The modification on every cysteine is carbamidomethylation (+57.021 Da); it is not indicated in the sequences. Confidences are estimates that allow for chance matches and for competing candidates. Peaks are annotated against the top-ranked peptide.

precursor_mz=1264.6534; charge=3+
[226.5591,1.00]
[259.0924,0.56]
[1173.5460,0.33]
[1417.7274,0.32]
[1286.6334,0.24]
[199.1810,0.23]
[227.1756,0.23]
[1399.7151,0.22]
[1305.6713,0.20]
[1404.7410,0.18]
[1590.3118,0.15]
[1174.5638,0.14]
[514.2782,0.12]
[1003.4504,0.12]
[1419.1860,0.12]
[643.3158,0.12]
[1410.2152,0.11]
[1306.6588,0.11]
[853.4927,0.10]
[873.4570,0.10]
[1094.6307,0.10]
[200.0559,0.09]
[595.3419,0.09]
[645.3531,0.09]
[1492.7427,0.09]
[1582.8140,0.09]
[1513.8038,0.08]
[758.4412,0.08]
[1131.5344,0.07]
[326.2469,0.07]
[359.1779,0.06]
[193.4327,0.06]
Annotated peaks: {"y6": 645.3531, "y7": 758.4412, "y8": 873.4570, "y12": 1305.6713, "y13": 1404.7410, "y25++": 1417.7274, "y28++": 1590.3118, "b2": 227.1756, "b3": 326.2469, "b6-H2O": 595.3419, "a2": 199.1810}
Match: LIVGTEPTFPPFEFVDEKNQVVGFDIDIANELAK
Assignment confidence: 90%
Alternatives: none found
PTMs: none
Formula: C176H267N39O54
Monoisotopic mass: 3790.9346 Da
Precursor mass error: +1.0 ppm
Share of listed intensity explained: 31%
Cleavages seen: 9 of 33
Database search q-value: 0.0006
Residues the ladder does not order: G4-E6, P7-F9, P10-V21, G23-I26, A29-K34

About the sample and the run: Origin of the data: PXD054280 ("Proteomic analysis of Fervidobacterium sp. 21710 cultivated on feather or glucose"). Sample details: organism: Fervidobacterium sp; strain: DSM 21710; genome: CP126500. Digest: trypsin. Instrument of acquisition: Orbitrap Exploris 480.